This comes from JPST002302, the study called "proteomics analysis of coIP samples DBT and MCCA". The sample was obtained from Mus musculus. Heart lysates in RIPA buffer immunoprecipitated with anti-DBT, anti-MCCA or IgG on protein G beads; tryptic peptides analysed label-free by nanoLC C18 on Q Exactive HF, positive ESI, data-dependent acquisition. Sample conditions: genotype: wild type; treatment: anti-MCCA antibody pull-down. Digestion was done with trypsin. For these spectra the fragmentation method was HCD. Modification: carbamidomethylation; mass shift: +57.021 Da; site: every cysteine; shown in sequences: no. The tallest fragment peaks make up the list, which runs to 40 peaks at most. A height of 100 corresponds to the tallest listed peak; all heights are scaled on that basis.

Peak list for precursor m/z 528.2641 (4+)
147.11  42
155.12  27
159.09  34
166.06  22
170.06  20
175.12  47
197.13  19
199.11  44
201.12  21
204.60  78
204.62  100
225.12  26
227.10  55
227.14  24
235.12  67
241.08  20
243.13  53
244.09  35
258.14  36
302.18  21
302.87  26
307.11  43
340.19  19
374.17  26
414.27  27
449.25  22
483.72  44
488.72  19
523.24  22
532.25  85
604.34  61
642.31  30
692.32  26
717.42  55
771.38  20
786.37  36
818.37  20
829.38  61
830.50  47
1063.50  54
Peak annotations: {"147.11": "y(1)", "692.32": "y(5)", "829.38": "y(6)", "483.72": "y(7)++", "1063.50": "y(8)", "532.25": "y(8)++", "155.12": "b(1)", "302.18": "b(2)", "449.25": "b(3)", "258.14": "y(2)-H2O", "523.24": "y(8)-H2O++", "818.37": "b(6)-NH3", "159.09": "immonium W"}
ID: (+26)-KFFQEEVIPHHTEWEK, fairly confident, 85%
Mods: an acetaldehyde adduct on the N-terminus
Calculated monoisotopic mass: 2109.0320 Da
Mass error: -2.2 ppm
Matched intensity: 32%
Backbone bonds with an ion: 8 of 15
Source protein: Long-chain specific acyl-CoA dehydrogenase, mitochondrial (Acadl, P51174)
Protein positions: 66-81
Species: Mus musculus
Neutral mass: 2109.027 Da